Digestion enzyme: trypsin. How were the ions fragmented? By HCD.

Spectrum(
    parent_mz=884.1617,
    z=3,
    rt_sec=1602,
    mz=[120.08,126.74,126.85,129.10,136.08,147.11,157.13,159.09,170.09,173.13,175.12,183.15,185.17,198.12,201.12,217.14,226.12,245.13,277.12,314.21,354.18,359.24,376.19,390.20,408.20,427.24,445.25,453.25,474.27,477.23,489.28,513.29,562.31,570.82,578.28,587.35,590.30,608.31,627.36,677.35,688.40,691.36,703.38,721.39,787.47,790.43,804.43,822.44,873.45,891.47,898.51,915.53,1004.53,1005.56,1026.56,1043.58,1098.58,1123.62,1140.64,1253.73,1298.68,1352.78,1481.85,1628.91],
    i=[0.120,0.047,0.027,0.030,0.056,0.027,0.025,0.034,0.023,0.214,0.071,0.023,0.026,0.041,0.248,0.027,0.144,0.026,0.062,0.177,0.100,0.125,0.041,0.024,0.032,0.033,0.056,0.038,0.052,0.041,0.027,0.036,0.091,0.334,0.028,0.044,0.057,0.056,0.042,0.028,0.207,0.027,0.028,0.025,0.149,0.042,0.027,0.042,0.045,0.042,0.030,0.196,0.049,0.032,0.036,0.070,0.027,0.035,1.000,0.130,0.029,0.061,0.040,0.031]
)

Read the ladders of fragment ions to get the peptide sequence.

Precursor: m/z 884.1617; charge: 3+; neutral mass: 2649.463 Da.

Reading the y ions from the C-terminus, with water plus a proton (19.018) as the start:
y1 175.12: +156.10 = R
y3 359.24: +184.12 = a gap (could be A + L/I, in either order)
y4 474.27: +115.03 = D
y5 587.35: +113.08 = L/I
y6 688.40: +101.05 = T
y7 787.47: +99.07 = V
y8 915.53: +128.06 = Q
y9 1043.58: +128.05 = Q
y10 1140.64: +97.06 = P
y11 1253.73: +113.09 = L/I
y12 1352.78: +99.05 = V
Going from the last y ion to the whole peptide (MH+): 1297.69 = a stretch that the mass alone does not identify

b series, read from the N-terminus, beginning at a proton (1.007):
b2 201.12: +200.11 = a gap (could be L/I + S, or T + V, in either order)
b3 314.21: +113.09 = L/I
b4 445.25: +131.04 = M
b5 608.31: +163.06 = Y
b6 721.39: +113.08 = L/I
b7 822.44: +101.05 = T
b(n) 1298.68: +476.24 = a stretch that the mass alone does not identify

What the steps support is [200.11]LMYLT[476.24]VLPQQVTLD[184.12]R; they leave the rest open. L stands for leucine or isoleucine, which have the same mass.

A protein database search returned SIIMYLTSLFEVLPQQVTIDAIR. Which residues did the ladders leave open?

Gap 200.11 -> SI (200.116)
Gap 476.24 -> SLFE (476.227)
Gap 184.12 -> AI (184.121)
Total: 2649.445 Da calculated, 2649.463 Da from the precursor.

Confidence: high
Fragment ions: 120.08 -> immonium F | 136.08 -> immonium Y | 173.13 -> a2 | 175.12 -> y1 | 198.12 -> internal PQ-CO | 201.12 -> b2 | 217.14 -> internal IM-CO | 226.12 -> internal PQ | 245.13 -> internal IM | 277.12 -> internal FE | 314.21 -> b3 | 354.18 -> internal PQQ | 359.24 -> y3 | 376.19 -> internal FEV | 390.20 -> internal LFE | 408.20 -> internal IMY | 427.24 -> b4-H2O | 445.25 -> b4 | 453.25 -> internal PQQV | 474.27 -> y4 | 513.29 -> y9-H2O^2+ | 562.31 -> y10-NH3^2+ | 570.82 -> y10^2+ | 587.35 -> y5 | 590.30 -> b5-H2O | 608.31 -> b5 | 627.36 -> y11^2+ | 688.40 -> y6 | 703.38 -> b6-H2O | 721.39 -> b6 | 787.47 -> y7 | 804.43 -> b7-H2O | 822.44 -> b7 | 891.47 -> b8-H2O | 915.53 -> y8 | 1026.56 -> y9-NH3 | 1043.58 -> y9 | 1123.62 -> y10-NH3 | 1140.64 -> y10 | 1253.73 -> y11 | 1298.68 -> b11 | 1352.78 -> y12 | 1481.85 -> y13 | 1628.91 -> y14